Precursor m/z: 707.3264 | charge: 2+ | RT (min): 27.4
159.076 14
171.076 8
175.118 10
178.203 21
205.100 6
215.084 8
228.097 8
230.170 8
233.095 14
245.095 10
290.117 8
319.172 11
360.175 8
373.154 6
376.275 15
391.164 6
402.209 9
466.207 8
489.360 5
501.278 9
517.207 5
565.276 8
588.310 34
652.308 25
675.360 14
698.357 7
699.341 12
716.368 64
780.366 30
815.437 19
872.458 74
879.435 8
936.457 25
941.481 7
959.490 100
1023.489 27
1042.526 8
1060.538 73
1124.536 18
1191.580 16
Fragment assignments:
ion	m/z
b(2)	159.076
y(1)	175.118
b(3)	290.117
y(3)	319.172
b(4)-H2O	373.154
b(4)	391.164
y(4)-CH4SO	402.209
y(4)	466.207
y(5)-CH4SO	501.278
b(6)-H2O	517.207
y(5)	565.276
y(6)-CH4SO	588.310
y(6)	652.308
y(7)-CH4SO	716.368
y(7)	780.366
y(8)-CH4SO	815.437
y(9)-CH4SO	872.458
y(8)	879.435
y(9)	936.457
y(10)-CH4SO	959.490
y(10)	1023.489
y(11)-CH4SO	1060.538
y(11)	1124.536
y(12)-CH4SO	1191.580
ID: SAMTSGVQSVM[Oxidation]GSR (0.99)
Molecular formula: C54H96N18O22S2
Matched intensity: 79%
Species: Mus musculus
Order taken from the database: S1-A2, G12-S13

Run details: Organism: Mus musculus. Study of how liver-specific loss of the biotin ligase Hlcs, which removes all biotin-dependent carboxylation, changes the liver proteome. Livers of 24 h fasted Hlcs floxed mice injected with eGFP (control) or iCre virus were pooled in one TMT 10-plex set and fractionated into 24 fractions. Conditions of this sample: run type: fraction series; material: liver; genotype: Hlcs floxed; time: 24 h fasted; tmt mix: eGFP-injected control and iCre-injected Hlcs liver knockout; fraction: 21. Digested with trypsin. How were the spectra acquired? On Orbitrap Fusion Lumos, using HCD.